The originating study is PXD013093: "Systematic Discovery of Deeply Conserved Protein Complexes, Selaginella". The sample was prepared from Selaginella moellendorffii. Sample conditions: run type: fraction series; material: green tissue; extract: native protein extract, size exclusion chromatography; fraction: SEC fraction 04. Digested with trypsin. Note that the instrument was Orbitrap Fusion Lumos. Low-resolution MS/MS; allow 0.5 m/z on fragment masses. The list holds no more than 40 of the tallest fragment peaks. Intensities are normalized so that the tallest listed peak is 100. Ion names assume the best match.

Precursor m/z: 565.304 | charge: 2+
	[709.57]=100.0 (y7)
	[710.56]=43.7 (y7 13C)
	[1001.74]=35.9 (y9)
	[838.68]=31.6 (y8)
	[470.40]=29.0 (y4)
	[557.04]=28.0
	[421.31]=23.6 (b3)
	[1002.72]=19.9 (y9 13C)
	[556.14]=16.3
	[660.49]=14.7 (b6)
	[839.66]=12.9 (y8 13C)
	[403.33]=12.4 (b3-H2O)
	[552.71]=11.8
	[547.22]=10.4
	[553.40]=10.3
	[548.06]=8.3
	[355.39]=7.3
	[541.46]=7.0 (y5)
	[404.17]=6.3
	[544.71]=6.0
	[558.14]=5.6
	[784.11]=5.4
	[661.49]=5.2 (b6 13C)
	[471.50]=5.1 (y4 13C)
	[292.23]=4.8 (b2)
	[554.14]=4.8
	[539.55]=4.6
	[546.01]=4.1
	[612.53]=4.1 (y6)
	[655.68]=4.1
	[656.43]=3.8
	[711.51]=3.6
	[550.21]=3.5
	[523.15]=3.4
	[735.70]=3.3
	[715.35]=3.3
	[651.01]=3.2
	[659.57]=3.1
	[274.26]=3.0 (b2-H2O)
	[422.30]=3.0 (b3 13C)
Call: KYEPAAPPTR
Probability correct: 0.99
Chemical formula: C51H80N14O15 | Calculated monoisotopic mass: 1128.5928 Da | Intensity explained: 69% | Cleavages seen: 6 of 9 | Taxon: Selaginella moellendorffii | Measured neutral mass: 1128.593 Da | Order taken from the database: P7-R10